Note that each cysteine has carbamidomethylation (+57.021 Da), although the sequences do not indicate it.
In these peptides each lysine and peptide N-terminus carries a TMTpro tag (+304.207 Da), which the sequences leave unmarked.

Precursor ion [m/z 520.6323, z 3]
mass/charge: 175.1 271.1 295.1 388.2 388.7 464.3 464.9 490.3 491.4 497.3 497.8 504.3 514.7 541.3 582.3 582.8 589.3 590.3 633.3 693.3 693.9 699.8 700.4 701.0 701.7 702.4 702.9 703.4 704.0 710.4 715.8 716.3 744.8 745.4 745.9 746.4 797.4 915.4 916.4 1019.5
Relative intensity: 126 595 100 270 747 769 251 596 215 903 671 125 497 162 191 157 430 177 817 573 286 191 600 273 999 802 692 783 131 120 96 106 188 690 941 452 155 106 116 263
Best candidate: AQELSGEPLRR
Conf.: 99%
Runners-up: nothing close
Monoisotopic mass: 1558.8752 Da | Explained intensity: 26% | Organism: Streptomyces formicae | Order not shown by the fragments: A1-Q2, L4-E7, P8-R10
Fragment matches: 175.1 [y1], 541.3 [y4], 271.1 [y4(2+)], 464.3 [y8(2+)], 504.3 [b2], 633.3 [b3], 1019.5 [b7], 693.3 [b10(2+)], 710.4 [y6-17], 797.4 [y7-17], 514.7 [prec-18(3+)]

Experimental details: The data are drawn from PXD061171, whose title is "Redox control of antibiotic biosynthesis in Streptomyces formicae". Biological source: Streptomyces formicae. Recorded for this sample: material: whole-cell biomass; medium: SFM agar; time: 5 days growth. The proteins were cleaved with trypsin. Spectra were acquired by CID fragmentation; the instrument was Orbitrap Eclipse. Fragment m/z values are accurate only to about 0.5.